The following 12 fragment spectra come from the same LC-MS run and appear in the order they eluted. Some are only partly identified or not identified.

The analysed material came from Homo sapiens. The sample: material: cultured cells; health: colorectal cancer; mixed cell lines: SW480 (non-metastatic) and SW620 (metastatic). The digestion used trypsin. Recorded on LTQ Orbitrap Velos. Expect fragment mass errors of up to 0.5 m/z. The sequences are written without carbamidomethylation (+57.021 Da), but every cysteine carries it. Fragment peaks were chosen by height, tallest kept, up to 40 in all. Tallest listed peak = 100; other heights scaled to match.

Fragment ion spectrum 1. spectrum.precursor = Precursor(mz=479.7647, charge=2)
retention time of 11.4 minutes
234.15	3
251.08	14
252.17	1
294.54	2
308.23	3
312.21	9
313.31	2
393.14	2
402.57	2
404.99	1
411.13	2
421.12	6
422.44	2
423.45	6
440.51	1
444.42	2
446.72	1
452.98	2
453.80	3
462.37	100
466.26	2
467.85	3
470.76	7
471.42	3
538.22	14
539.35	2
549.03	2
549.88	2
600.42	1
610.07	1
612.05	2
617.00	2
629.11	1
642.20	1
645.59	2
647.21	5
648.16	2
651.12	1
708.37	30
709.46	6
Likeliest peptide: LHGLPEHR
Conf.: confident
Close rivals: n/a
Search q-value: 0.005 | Protein match: Protein sprouty homolog 2 (SPRY2, O43597) | Organism: Homo sapiens
Labelled peaks:
b2	251.08
b3	308.23
y2	312.21
b4	421.12
prec-H2O++	470.76
y4	538.22
y4 M+1	539.35
b6	647.21
b6 M+1	648.16
y6	708.37
y6 M+1	709.46

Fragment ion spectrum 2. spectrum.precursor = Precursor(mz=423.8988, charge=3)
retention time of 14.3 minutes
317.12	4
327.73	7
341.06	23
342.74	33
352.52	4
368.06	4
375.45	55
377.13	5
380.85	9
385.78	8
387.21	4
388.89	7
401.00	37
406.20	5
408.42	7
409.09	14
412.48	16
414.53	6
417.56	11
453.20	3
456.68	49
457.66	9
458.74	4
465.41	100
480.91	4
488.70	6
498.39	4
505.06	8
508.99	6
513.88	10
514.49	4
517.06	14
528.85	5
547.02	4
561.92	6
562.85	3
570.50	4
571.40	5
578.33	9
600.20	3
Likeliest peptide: unknown

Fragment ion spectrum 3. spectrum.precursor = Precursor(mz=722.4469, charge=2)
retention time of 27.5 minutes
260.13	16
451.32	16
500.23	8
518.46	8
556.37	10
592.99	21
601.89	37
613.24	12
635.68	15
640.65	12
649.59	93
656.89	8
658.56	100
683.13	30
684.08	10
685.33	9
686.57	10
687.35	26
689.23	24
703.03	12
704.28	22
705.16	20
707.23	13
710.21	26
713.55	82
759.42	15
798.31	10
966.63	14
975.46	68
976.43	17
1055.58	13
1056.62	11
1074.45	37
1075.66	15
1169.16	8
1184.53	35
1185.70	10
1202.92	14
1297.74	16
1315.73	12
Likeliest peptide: KLKVSELKEELK
Conf.: confident
Close rivals: n/a
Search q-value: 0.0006 | Protein match: Heterogeneous nuclear ribonucleoprotein U (HNRNPU, Q00839) | Organism: Homo sapiens
Labelled peaks:
y2	260.13
b4-H2O	451.32
y4-H2O	500.23
b5	556.37
b10++ or y10-H2O++	592.99
y10++	601.89
b11++ or y11-H2O++	649.59
y11++	658.56
b6	685.33
prec-H2O++	713.55
y6	759.42
b7	798.31
y8	975.46
y8 M+1	976.43
b9	1055.58
b9 M+1	1056.62
y9	1074.45
b10	1184.53
b10 M+1	1185.70
b11	1297.74
y11	1315.73

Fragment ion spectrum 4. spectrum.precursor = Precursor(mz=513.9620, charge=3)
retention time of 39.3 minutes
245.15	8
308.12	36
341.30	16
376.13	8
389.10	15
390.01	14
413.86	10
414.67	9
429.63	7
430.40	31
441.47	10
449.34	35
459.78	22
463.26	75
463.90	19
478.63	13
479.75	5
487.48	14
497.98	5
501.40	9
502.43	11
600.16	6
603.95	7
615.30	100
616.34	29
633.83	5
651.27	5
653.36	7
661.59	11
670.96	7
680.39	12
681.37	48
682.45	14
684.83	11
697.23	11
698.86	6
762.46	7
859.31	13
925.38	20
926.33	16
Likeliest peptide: AKRPEVPFPEITR
Conf.: fairly confident
Close rivals: n/a
Labelled peaks:
y5++	308.12
b6++	341.30
y3	389.10
y7++	430.40
b8++	463.26
y5	615.30
y5 M+1	616.34
y11++	670.96
b6	681.37
b6 M+1	682.45
y6	762.46
y7	859.31
b8	925.38

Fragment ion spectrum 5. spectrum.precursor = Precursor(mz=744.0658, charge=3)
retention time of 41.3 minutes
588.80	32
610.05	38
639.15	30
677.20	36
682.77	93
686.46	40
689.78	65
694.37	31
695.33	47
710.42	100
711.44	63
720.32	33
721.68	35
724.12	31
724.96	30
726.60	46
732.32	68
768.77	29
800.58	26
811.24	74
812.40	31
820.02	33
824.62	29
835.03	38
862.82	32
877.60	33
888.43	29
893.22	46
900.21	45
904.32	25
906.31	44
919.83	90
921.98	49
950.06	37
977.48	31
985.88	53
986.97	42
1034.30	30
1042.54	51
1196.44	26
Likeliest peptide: ALFNHIDKSGLKDSSVEELK
Conf.: fairly confident
Close rivals: n/a
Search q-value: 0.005 | Protein match: RNA polymerase II-associated protein 3 (RPAP3, Q9H6T3) | Organism: Homo sapiens
Labelled peaks:
y13++	710.42
b13++	720.32
y15++	824.62
y8-H2O	888.43
y16++	893.22
y8	906.31
y17++	950.06
b18++	985.88
b19++	1042.54
b11	1196.44

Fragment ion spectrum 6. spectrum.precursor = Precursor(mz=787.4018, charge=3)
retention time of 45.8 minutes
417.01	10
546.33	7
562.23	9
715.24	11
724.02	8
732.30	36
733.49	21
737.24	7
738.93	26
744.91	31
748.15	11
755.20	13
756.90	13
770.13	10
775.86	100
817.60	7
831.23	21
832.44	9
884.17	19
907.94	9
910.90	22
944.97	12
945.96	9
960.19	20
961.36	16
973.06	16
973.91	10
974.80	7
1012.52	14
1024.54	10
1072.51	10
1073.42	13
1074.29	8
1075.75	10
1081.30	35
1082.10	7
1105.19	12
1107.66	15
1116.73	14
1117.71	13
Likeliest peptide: KAGGTGPGEEKQFLEVWEKNR
Conf.: confident
Close rivals: n/a
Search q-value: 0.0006 | Protein match: Acylamino-acid-releasing enzyme (APEH, P13798) | Organism: Homo sapiens
Labelled peaks:
y3	417.01
y4	546.33
y5	732.30
y5 M+1	733.49
b9-H2O	737.24
y11++	738.93
y20+++	744.91
b9	755.20
y6	831.23
b10	884.17
b17++	907.94
y15++	944.97
y7	960.19
b11	1012.52
y8	1073.42
y8 M+1	1074.29
y19++	1081.30
y20++	1116.73

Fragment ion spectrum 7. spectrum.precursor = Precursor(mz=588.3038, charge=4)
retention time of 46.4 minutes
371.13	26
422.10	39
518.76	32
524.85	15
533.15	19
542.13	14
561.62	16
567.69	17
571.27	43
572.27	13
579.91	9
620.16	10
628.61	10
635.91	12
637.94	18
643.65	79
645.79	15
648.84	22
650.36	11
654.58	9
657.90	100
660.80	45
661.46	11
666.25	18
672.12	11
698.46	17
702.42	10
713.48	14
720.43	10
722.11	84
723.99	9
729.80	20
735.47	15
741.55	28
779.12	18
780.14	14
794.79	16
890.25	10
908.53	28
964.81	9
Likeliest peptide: RVDAENRLQTMKEELDFQK
Conf.: confident
Close rivals: n/a
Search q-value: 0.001 | Protein match: Prelamin-A/C (LMNA, P02545) | Organism: Homo sapiens
Labelled peaks:
b3	371.13
y3	422.10
b9++	542.13
b5	571.27
b5 M+1	572.27
b16+++	643.65
y5	650.36
b11++	657.90
y16+++	660.80
b12++	722.11
y14++ or y7-H2O	890.25
y7	908.53
b16++	964.81

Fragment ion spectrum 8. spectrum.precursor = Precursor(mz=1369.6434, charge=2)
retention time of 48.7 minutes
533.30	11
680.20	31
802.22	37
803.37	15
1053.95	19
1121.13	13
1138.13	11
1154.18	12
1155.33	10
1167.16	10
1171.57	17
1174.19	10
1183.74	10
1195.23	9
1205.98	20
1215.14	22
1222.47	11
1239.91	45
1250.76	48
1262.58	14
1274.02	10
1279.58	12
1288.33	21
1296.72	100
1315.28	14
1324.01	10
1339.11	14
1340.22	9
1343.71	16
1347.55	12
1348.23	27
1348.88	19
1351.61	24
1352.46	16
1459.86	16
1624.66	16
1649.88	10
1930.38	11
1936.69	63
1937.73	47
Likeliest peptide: THASPADLCHYHSQESDGLVCLLK
Conf.: confident
Close rivals: n/a
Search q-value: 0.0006 | Protein match: Tyrosine-protein kinase SYK (SYK, P43405) | Organism: Homo sapiens
Labelled peaks:
y4	533.30
b7	680.20
y7	802.22
y7 M+1	803.37
b19++	1053.95
y20++	1171.57
b21++	1183.74
y21-H2O++	1205.98
y21++	1215.14
b22++	1239.91
y22++	1250.76
b23++	1296.72
b17	1936.69
b17 M+1	1937.73

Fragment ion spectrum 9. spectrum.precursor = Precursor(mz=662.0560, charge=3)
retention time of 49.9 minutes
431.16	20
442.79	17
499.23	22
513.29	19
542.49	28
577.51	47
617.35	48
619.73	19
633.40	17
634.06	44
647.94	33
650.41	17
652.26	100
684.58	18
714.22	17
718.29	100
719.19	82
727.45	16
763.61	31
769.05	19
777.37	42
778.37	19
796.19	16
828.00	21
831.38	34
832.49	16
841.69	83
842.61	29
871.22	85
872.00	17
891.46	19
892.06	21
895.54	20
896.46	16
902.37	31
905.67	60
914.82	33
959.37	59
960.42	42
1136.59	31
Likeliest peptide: SRVNRLSVLGAITSVQQR
Conf.: confident
Close rivals: n/a
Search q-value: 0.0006 | Protein match: Eukaryotic peptide chain release factor subunit 1 (ETF1, P62495) | Organism: Homo sapiens
Labelled peaks:
y3	431.16
b9++ or y4-NH3	513.29
b11++	577.51
y5	617.35
b12++	634.06
b13++	684.58
y6	718.29
b15++	777.37
y7	831.38
y7 M+1	832.49
b16++	841.69
y16++	871.22
y8	902.37
b17++	905.67
y9	959.37
y9 M+1	960.42

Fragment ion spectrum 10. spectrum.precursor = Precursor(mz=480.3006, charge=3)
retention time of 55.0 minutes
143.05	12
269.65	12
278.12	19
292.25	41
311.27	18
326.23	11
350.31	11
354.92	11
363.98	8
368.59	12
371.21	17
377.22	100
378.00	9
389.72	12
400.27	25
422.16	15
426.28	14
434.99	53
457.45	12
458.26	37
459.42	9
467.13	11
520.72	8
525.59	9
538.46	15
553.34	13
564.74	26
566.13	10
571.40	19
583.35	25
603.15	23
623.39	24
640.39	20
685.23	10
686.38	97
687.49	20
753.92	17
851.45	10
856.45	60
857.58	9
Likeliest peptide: KISKNDIRLVPR
Conf.: tentative
Close rivals: n/a
Labelled peaks:
b3-H2O	311.27
y3	371.21
y6++	377.22
b7++	400.27
y7++	434.99
b4	457.45
b5-H2O	553.34
b5	571.40
y5-NH3	623.39
y5	640.39
b6	686.38
b6 M+1	687.49
y7-NH3	851.45

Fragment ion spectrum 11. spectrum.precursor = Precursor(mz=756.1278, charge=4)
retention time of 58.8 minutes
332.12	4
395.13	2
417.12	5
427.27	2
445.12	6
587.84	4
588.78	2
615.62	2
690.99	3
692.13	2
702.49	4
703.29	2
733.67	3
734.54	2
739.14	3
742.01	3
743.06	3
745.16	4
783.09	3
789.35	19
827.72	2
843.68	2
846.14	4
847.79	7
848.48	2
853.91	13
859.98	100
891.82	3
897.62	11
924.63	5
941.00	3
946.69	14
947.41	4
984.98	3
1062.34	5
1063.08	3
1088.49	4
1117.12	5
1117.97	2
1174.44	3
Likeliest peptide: SPFLPDLKPNLNSLHSSPSGSGPCDELR
Conf.: fairly confident
Close rivals: n/a
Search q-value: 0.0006 | Protein match: Zinc finger MIZ domain-containing protein 2 (ZMIZ2, Q8NF64) | Organism: Homo sapiens
Labelled peaks:
b3	332.12
y6++	395.13
y3	417.12
b4	445.12
y6	789.35
y7	846.14
y24-H2O+++	853.91
y24+++	859.98
y25+++	897.62
b17++	924.63
y26+++	946.69
y20++	1062.34
b21++	1088.49
b22++	1117.12
y11	1174.44

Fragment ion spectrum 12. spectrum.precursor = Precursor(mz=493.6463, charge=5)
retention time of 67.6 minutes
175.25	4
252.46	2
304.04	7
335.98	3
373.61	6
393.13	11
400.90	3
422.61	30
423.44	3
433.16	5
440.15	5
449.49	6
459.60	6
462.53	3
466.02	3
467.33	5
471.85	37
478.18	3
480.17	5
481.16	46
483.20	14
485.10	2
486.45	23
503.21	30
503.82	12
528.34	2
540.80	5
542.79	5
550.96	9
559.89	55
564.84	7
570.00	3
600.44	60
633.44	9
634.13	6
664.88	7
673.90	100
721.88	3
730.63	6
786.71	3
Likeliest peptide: KGHIENPGDGLFAPLPTYSYCK
Conf.: leaning
Close rivals: n/a
Labelled peaks:
b12+++	422.61
b10++	503.21
b11-H2O++	550.96
b11++	559.89
y10++	600.44
b12++	633.44
y11++	673.90
y12++	730.63